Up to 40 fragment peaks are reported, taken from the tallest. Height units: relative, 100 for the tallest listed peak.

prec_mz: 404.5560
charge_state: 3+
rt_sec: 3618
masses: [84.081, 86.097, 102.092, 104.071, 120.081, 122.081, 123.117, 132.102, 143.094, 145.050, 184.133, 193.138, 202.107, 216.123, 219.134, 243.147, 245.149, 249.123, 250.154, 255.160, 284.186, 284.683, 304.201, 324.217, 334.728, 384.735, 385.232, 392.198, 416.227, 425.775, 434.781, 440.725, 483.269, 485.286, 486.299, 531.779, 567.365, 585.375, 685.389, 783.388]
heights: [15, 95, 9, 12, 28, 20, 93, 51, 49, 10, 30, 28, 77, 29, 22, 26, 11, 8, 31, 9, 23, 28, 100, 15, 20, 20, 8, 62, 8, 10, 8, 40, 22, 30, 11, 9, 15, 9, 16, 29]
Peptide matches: {"FEHRVNPLSL": "90%"}
Precursor mass error: +0.3 ppm | Explained intensity: 30% | Bonds covered: 4 of 9 | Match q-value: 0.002 | Protein: 26S proteasome non-ATPase regulatory subunit 13 (PSMD13, Q9UNM6) | Location: 67-76
Ions assigned:
- 86.097: L/I immonium
- 392.198: b6²⁺
- 132.102: y1
- 440.725: b7²⁺
- 783.388: b6
- 120.081: F immonium
- 219.134: y2
- 531.779: b9-H2O²⁺
- 249.123: a2

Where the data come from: The specimen is from Homo sapiens. Experimental condition: strain: HMy2.C1R transfected with HLA-B*40:02; material: B lymphoblastoid cells; extract: HLA class I-bound peptides (W6/32 immunoaffinity, acid elution). No digest: the peptides were measured without adding a protease. Setup: Q Exactive, HCD.